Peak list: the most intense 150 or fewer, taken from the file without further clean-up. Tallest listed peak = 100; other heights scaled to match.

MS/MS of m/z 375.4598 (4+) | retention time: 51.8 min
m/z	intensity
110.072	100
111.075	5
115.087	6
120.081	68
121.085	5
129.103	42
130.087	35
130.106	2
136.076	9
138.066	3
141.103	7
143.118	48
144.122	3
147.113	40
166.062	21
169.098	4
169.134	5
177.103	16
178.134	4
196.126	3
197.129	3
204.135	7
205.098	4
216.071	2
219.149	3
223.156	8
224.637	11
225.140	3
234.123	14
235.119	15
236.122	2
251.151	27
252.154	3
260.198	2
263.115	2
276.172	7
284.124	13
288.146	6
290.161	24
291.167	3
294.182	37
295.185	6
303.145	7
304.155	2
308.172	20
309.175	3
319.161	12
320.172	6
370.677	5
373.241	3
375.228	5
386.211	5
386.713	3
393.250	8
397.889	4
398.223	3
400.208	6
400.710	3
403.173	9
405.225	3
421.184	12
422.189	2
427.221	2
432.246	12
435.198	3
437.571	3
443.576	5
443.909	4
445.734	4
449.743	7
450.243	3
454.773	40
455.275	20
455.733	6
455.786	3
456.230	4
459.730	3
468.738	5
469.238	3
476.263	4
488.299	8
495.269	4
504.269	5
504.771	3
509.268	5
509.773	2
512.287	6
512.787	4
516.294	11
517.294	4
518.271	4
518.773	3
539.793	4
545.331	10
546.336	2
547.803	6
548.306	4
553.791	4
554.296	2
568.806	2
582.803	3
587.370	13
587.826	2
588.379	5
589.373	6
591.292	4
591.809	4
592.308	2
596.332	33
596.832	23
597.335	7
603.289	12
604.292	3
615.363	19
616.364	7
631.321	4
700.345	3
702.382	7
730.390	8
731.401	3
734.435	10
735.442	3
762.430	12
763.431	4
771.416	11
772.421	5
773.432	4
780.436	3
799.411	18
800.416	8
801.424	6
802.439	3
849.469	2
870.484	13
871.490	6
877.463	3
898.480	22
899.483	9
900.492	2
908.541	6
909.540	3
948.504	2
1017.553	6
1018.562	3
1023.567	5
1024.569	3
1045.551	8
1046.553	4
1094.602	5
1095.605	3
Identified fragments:
147.113 y1 +K
294.182 y2 +F
393.250 y3 +V
197.129 y3^2
589.373 y5 +PV
373.241 y6^2 +R
908.541 y7 +Y
454.773 y7^2
1023.567 y8 +D
512.287 y8^2
1094.602 y9 +A
547.803 y9^2
596.332 y10^2 +P
397.889 y10^3
443.576 y11^3 +H
308.172 b3 +GIH
405.225 b4 +P
476.263 b5 +A
591.292 b6 +D
455.733 b8^2 +YR
304.155 b8^3
553.791 b10^2 +PV
129.103 y1-H2O
130.087 y1-NH3
276.172 y2-H2O
290.161 b3-H2O
143.118 a2
141.103 int PA-CO
169.098 int PA
223.156 int IH-CO
235.119 int HP
251.151 int IH
284.124 int PAD
320.172 int YR
421.184 int HPAD
435.198 int DYR
516.294 int YRPV
603.289 int PADYR
700.345 int PADYRP
110.072 imm. H
120.081 imm. F
136.076 imm. Y
111.075 imm. H 13C
121.085 imm. F 13C
130.106 y1-H2O 13C
144.122 a2 13C
236.122 int HP 13C
252.154 int IH 13C
291.167 b3-H2O 13C
295.185 y2 13C
309.175 b3 13C
398.223 y10^3 13C
422.189 int HPAD 13C
443.909 y11^3 13C
455.275 y7^2 13C
512.787 y8^2 13C
517.294 int YRPV 13C
548.306 y9^2 13C
554.296 b10^2 13C
596.832 y10^2 13C
597.335 y10^2 13C2
604.292 int PADYR 13C
909.540 y7 13C
1024.569 y8 13C
1095.605 y9 13C
First choice: GIHPADYRPVVFK
Match probability: 0.99
Modifications: none
Monoisotopic mass: 1497.8092 Da
Precursor error: +0.6 ppm
Matched intensity: 62%
Bonds covered: 10 of 12
Source protein: Large ribosomal subunit protein bL31B (rpmE, D8DUU3)
Protein positions: 4-16
Measured neutral mass: 1497.810 Da
Residues whose order the peaks leave open: G1-I2, P9-V10

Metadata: The sample under study is from Segatella baroniae B14. The sample: strain: B14; material: cells; medium: M2-B. Digestion was done with trypsin. MS2 spectra: HCD, acquired on Q Exactive HF.